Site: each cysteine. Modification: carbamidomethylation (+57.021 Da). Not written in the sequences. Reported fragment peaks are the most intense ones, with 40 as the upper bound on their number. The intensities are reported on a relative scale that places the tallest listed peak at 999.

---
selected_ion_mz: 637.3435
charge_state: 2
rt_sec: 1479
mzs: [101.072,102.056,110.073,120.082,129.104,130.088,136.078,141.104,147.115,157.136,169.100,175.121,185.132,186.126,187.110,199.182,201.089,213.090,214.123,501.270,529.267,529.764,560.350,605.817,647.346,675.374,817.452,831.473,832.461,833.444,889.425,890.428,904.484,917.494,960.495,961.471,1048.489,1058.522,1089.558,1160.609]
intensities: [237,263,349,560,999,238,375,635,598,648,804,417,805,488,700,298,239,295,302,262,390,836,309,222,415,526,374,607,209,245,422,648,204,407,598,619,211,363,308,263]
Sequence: IAEEGVDSLNVK 99%
Modified residues: none
Precursor error: +12.8 ppm
Intensity explained: 31%
From protein: Mitochondrial proton/calcium exchanger protein (LETM1, O95202)
Termini: one end was not made by the enzyme
Stretches of unproven order: G5-V6, S8-V11
Ion assignments:
y1: 147.115
y5: 560.350
y6: 675.374
y8: 831.473
y10: 1089.558
y11: 1160.609
b2: 185.132
y1-H2O: 129.104
y1-NH3: 130.088
a2: 157.136
immonium E: 102.056

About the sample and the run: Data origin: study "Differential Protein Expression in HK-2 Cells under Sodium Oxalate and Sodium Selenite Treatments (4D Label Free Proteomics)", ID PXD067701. The sample was prepared from Homo sapiens. Sample conditions: strain: HK-2; material: cells; treatment: sodium oxalate. The proteins underwent trypsin digestion. Precursors were fragmented using HCD; instrument: Q Exactive.